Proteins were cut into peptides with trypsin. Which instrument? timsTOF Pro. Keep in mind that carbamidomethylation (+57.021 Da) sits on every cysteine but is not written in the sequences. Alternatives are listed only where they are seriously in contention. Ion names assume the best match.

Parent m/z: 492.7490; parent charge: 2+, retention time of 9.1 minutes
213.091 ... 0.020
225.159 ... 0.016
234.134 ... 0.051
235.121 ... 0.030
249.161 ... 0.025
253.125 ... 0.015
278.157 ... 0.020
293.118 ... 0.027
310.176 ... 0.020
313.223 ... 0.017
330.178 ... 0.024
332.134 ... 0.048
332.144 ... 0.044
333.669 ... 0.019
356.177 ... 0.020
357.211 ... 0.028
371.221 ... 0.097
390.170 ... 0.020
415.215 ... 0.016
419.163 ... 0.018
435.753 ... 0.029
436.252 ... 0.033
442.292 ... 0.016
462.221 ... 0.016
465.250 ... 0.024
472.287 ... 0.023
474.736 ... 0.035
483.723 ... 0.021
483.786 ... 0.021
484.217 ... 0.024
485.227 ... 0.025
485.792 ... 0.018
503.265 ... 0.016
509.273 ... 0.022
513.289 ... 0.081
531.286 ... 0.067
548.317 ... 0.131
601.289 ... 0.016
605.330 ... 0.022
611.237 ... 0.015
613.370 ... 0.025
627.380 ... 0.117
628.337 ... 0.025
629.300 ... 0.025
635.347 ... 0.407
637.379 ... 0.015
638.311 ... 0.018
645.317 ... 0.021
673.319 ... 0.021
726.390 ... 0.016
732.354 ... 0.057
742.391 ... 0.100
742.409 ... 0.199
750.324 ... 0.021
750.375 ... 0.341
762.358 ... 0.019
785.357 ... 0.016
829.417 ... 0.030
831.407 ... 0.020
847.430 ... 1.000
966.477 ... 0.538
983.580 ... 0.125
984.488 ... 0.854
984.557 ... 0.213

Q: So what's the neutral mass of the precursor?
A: The calculation (m/z − 1.00728) × 2 returns 983.483 Da.

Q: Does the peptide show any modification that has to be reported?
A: No.

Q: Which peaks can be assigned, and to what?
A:
y4+	548.317
y5+	635.347
y6+	750.375
y7+	847.430
b2+	235.121
y4-NH3+	531.286
y7-H2O+	829.417
y7-H2O++	415.215
b3-H2O+	332.134
b4-H2O+	419.163
b6-H2O+	629.300
p+	984.488
int. PDSPLY	673.319

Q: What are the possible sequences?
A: HPDSPLYR, probability 99%

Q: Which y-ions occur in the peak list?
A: y4, y5, y6 and y7.

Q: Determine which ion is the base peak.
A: What appears at m/z 847.430 is y7+, namely the last 7 residues (PDSPLYR), charge 1+.

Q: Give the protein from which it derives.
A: Tetratricopeptide TPR_2 repeat protein (Amuc_0610, B2UPH0), residues 107 to 114.

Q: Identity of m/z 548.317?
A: mz=548.317; ion=y4+; description=the last 4 residues (PLYR), charge 1+